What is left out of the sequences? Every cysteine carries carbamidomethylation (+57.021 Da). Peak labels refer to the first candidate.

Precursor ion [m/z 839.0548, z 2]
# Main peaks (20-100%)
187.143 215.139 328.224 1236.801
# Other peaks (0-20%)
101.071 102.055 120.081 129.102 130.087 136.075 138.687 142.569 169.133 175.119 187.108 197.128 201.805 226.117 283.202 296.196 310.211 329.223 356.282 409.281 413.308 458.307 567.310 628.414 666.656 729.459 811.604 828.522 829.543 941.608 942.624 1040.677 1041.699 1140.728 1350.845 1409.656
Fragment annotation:
y1 175.119
a2 187.143
b2-H2O 197.128
b2 215.139
int. PVV 296.196
b3-H2O 310.211
b3 328.224
int. LPVV 409.281
y4 458.307
y6 628.414
y7 729.459
y8 828.522
y9 941.608
y10 1040.677
y12 1236.801
Best match: TLLLPVVLVTVAAIVR
Certainty: 99%
PTMs: none | Molecular formula: C80H145N19O19 | Matched intensity: 68% | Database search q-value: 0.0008 | From protein: Protein C-mannosyl-transferase DPY19L1 (Dpy19l1, A6X919) | Position in protein: 480-495 | Neutral mass: 1676.095 Da | Residues the ladder does not order: T1-L2, P5-V6, V11-A12, A13-V15

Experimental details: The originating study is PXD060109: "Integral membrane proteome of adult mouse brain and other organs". The sample originates from Mus musculus. Recorded for this sample: genotype: wild type; material: spleen; extract: integral membrane fraction (carbonate-extracted); time: adult. Protease used: trypsin.